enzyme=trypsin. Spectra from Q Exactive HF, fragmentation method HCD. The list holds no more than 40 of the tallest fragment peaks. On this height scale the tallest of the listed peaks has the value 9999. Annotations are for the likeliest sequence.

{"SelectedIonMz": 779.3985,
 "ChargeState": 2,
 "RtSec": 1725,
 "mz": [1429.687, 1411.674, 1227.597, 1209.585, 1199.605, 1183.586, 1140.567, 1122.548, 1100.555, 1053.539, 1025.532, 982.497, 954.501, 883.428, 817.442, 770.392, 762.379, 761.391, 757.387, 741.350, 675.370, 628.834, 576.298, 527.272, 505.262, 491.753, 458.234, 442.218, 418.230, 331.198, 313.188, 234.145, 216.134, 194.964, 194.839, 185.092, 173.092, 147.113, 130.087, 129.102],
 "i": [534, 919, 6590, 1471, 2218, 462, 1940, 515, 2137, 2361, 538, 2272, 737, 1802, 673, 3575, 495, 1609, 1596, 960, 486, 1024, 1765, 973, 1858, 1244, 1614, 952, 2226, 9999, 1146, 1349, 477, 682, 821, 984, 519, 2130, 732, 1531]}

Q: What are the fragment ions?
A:
y1 147.113
y2 234.145
y3 331.198
y4 418.230
y5 505.262
y6 576.298
y7 675.370
y9 817.442
y12 1100.555
y13^2 628.834
b2 173.092
b4 458.234
b7 741.350
b9 883.428
b9^2 442.218
b10 982.497
b10^2 491.753
b11 1053.539
b11^2 527.272
b12 1140.567
b13 1227.597
b15 1411.674
y1-H2O 129.102
y1-NH3 130.087
y2-H2O 216.134
y3-H2O 313.188
b12-H2O 1122.548
b13-H2O 1209.585
a10 954.501
a11 1025.532
a13 1199.605
p-H2O^2 770.392
internal-SP 185.092

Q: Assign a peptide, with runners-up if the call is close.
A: TAERPGEAAVASSPSK [0.99]

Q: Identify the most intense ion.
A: The signal at m/z 331.198 corresponds to y3, namely the last 3 residues (PSK), charge 1+.

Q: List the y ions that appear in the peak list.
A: y1, y2, y3, y4, y5, y6, y7, y9, y12 and y13.

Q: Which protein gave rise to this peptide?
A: Myristoylated alanine-rich C-kinase substrate (Marcks, P26645), residues 15 to 30.